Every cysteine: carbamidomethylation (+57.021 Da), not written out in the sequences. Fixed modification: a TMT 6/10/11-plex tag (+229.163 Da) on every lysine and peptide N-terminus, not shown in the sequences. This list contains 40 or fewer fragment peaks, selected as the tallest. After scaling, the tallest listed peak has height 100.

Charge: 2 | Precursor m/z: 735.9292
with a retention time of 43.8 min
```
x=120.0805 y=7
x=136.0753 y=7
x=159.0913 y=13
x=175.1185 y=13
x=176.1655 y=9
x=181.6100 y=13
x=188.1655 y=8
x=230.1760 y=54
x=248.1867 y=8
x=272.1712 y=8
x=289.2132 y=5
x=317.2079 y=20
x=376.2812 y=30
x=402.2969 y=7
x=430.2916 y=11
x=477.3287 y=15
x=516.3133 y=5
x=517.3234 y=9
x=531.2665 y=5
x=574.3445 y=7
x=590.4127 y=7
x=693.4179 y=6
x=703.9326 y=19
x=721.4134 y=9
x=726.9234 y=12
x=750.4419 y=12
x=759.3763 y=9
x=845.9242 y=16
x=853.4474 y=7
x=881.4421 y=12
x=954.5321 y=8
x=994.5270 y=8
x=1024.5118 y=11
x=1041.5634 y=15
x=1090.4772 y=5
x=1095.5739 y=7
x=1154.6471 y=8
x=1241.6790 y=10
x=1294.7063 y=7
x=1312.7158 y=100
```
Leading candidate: SLSGFCLTK (high)
Theoretical neutral mass: 1469.8318 Da; Explained intensity: 41%; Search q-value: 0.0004; From protein: Adenylosuccinate synthetase (purA, P0A7D6); Neutral mass: 1469.844 Da
Fragment ions:
```
x=120.0805 y=7 = imm(F)
x=136.0753 y=7 = none
x=159.0913 y=13 = none
x=175.1185 y=13 = none
x=176.1655 y=9 = none
x=181.6100 y=13 = none
x=188.1655 y=8 = none
x=230.1760 y=54 = none
x=248.1867 y=8 = none
x=272.1712 y=8 = none
x=289.2132 y=5 = a1
x=317.2079 y=20 = b1
x=376.2812 y=30 = y1
x=402.2969 y=7 = a2
x=430.2916 y=11 = b2
x=477.3287 y=15 = y2
x=516.3133 y=5 = none
x=517.3234 y=9 = b3
x=531.2665 y=5 = none
x=574.3445 y=7 = b4
x=590.4127 y=7 = y3
x=693.4179 y=6 = a5
x=703.9326 y=19 = none
x=721.4134 y=9 = b5
x=726.9234 y=12 = precursor-H2O(2+)
x=750.4419 y=12 = y4
x=759.3763 y=9 = none
x=845.9242 y=16 = none
x=853.4474 y=7 = a6
x=881.4421 y=12 = b6
x=954.5321 y=8 = y6
x=994.5270 y=8 = b7
x=1024.5118 y=11 = none
x=1041.5634 y=15 = y7
x=1090.4772 y=5 = none
x=1095.5739 y=7 = b8
x=1154.6471 y=8 = y8
x=1241.6790 y=10 = none
x=1294.7063 y=7 = none
x=1312.7158 y=100 = none
```

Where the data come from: The sample was sourced from Escherichia coli. Conditions of this sample: strain: DH5-alpha; material: cell lysate digest; medium: LB broth. The enzyme used for digestion was trypsin. Data were collected with HCD fragmentation on Orbitrap Fusion.